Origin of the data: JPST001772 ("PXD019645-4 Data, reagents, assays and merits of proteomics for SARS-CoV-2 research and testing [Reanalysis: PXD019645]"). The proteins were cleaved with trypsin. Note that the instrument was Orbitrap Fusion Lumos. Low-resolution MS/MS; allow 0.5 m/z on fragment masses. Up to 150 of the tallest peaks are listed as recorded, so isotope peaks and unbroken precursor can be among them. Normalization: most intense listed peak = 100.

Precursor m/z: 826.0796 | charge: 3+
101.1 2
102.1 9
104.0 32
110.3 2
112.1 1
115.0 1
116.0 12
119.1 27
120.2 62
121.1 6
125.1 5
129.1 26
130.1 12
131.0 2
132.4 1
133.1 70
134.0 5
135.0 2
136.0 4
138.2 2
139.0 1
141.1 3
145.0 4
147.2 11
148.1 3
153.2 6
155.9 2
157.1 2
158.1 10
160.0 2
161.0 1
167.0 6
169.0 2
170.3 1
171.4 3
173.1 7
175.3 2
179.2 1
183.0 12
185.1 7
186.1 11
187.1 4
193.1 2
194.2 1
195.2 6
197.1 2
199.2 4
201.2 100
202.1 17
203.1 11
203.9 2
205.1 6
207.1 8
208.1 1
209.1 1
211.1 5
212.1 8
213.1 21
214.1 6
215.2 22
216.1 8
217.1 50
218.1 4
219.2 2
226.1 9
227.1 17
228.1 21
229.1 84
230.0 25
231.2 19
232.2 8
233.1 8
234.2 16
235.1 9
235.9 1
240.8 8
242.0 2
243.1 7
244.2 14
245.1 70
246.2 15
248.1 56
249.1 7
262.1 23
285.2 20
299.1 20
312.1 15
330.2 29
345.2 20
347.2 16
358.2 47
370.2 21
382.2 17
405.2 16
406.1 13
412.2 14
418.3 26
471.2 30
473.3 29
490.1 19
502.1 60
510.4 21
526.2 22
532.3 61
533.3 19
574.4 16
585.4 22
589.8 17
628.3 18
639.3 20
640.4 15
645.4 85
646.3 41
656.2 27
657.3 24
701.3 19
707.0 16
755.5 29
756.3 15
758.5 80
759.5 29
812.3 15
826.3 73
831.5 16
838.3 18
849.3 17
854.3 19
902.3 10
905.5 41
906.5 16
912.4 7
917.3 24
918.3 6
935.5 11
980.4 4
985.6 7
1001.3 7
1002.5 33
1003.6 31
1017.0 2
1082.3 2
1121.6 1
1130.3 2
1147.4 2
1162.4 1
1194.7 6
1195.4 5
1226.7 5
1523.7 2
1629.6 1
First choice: VETENKFSFMTC(+57.02)PFILNAVTK
Confidence: very strong, 99%
PTMs: carbamidomethylation on C12
Chemical formula: C112H174N26O33S2
Matched intensity: 39%
Precursor neutral mass: 2475.217 Da
Order not fixed by the main ion series: V1-E2, E4-K6, F7-S8, F9-C12
Marked peaks: 201.2 = a2, 645.4 = y6, 229.1 = b2, 758.5 = y7, 120.2 = Imm-F, 532.3 = y5, 502.1 = y9²⁺, 248.1 = y2, 646.3 = y6+i, 905.5 = y8, 1002.5 = y9, 104.0 = Imm-M, 330.2 = b3, 759.5 = y7+i, 418.3 = y4, 129.1 = y1-H2O, 533.3 = y5+i, 701.3 = b6, 906.5 = y8+i, 347.2 = y3, 312.1 = b3-H2O, 935.5 = b8, 147.2 = y1, 985.6 = y9-NH3, 211.1 = b2-H2O